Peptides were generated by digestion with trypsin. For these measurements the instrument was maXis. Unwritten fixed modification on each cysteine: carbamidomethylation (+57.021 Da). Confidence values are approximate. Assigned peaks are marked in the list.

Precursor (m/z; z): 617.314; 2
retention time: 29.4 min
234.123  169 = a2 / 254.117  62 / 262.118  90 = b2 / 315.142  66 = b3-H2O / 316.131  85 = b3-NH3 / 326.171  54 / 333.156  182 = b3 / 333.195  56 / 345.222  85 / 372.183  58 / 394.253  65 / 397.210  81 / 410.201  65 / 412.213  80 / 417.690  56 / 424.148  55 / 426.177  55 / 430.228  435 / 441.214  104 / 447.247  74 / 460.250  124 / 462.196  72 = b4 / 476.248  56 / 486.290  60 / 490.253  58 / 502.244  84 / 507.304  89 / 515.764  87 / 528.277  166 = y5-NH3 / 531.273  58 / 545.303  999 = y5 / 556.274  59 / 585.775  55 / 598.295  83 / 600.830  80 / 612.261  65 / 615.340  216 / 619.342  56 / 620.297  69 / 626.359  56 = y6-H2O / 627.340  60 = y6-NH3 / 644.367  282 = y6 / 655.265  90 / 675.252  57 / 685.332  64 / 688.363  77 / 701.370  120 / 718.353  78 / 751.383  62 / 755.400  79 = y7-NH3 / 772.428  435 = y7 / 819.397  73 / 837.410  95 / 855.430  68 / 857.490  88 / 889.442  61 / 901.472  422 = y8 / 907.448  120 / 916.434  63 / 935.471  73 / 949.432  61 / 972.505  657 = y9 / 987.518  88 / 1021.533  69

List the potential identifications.
NFAEQVPSSVR [confident, 99%]